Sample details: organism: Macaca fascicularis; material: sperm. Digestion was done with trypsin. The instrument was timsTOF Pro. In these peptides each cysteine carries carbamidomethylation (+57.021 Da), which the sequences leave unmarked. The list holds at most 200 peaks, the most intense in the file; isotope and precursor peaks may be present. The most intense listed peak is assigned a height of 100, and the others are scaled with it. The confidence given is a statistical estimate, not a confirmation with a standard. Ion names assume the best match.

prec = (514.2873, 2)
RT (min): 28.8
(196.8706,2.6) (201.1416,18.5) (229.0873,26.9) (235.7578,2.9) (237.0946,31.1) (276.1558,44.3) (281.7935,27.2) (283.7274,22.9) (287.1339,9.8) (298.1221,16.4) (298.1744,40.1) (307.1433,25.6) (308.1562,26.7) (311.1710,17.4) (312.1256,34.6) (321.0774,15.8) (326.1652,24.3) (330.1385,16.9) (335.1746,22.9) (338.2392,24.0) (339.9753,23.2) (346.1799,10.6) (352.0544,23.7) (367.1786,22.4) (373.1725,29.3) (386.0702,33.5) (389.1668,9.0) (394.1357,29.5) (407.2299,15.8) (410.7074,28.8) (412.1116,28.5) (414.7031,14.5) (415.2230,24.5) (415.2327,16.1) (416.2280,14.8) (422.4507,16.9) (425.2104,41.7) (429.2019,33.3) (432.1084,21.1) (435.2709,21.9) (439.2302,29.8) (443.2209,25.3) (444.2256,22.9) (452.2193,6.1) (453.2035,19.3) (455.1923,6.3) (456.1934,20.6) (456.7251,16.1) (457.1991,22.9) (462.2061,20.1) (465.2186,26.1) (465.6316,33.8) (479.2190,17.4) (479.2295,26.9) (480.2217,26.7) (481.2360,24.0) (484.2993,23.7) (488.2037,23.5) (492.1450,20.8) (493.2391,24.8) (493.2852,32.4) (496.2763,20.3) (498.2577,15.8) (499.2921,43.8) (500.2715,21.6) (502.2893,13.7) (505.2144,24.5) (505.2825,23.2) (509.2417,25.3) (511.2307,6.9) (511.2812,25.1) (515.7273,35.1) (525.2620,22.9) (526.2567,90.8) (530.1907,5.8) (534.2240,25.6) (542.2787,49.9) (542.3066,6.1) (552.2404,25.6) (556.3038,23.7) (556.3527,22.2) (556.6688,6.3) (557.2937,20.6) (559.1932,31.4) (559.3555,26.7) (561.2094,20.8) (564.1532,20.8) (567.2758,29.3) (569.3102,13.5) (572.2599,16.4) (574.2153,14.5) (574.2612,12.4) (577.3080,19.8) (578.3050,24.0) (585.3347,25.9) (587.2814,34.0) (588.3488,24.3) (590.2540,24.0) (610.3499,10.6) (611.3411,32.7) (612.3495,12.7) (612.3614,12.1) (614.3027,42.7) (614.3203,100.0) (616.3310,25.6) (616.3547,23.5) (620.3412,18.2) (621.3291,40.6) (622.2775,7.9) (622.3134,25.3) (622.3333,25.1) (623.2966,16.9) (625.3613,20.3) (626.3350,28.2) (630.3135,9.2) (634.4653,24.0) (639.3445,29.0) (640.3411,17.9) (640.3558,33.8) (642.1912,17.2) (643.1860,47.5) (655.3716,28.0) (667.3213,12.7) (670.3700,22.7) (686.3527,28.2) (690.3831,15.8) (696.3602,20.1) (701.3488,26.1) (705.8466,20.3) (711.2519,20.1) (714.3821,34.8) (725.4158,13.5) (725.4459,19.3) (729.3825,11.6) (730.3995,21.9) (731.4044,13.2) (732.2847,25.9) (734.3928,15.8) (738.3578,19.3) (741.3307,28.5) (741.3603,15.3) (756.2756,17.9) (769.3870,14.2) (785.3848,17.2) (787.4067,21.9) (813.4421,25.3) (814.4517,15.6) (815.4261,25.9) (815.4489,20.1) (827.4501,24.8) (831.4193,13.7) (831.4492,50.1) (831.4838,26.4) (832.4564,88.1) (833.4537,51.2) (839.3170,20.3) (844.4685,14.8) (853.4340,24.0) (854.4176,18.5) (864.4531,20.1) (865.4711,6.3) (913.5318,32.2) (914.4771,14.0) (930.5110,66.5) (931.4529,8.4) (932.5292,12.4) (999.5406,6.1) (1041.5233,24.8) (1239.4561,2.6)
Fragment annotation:
276.1558: y2
616.3547: y5
730.3995: y6
831.4492: y7
930.5110: y8
298.1744: b3
526.2567: b5
639.3445: b6
484.2993: y4-H2O
813.4421: y7-H2O
407.2299: y7-H2O++
509.2417: b5-NH3
621.3291: b6-H2O
622.3134: b6-NH3
864.4531: b8-NH3
611.3411: a6
505.2825: prec-H2O++
612.3495: a6 M+1
622.3333: b6-H2O M+1
731.4044: y6 M+1
814.4517: y7-H2O M+1
ID: PVTNNLLEK
Est. probability: 0.99
Mods: none | Formula: C45H78N12O15 | Calculated mass: 1026.5710 Da | Explained intensity: 17% | Bonds covered: 7 of 8